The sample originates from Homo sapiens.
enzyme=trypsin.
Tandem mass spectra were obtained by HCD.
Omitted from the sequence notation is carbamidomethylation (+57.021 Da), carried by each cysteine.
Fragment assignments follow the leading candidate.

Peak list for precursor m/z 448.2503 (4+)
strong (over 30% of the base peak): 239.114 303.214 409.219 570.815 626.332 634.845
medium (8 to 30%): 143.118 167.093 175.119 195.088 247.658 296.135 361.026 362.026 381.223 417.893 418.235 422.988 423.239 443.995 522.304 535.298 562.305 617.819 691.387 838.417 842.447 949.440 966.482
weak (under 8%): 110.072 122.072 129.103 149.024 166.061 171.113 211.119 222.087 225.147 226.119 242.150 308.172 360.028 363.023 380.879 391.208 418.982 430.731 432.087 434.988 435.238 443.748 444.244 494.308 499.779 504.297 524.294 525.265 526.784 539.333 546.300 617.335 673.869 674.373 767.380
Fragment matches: {"y1": 175.12, "y2": 303.21, "y4": 546.30, "y5": 617.34, "y7": 842.45, "y8++": 499.78, "y9++": 535.30, "y10++": 570.82, "y10+++": 380.88, "y11++": 634.85, "y12++": 691.39, "y15++++": 422.99, "b2": 239.11, "b3": 296.14, "b4": 409.22, "b5": 522.30, "y9-NH3++": 526.78, "y10-NH3++": 562.31, "y11-NH3++": 626.33, "b4-H2O": 391.21, "b5-H2O": 504.30, "a2": 211.12, "a4": 381.22, "a5": 494.31, "prec-H2O++++": 443.75, "prec-NH3++++": 444.00, "int(GL-CO)": 143.12, "int(HG-CO)": 167.09, "int(GL)": 171.11, "int(HG)": 195.09, "int(PQ)": 226.12, "int(LQ)": 242.15, "int(HGL)": 308.17, "imm. H": 110.07, "y15++++ isotope": 423.24, "prec-NH3++++ isotope": 444.24}
Best match: THGLLQAARPQAQDKR, very strong, 99%
Mods: none
Formula: C75H128N28O23
Calculated mass: 1788.9707 Da
Precursor error: +0.8 ppm
Share of listed intensity explained: 74%
Bonds covered: 13 of 15
Neutral mass: 1788.972 Da
Residues whose order the peaks leave open: P10-Q11, Q13-D14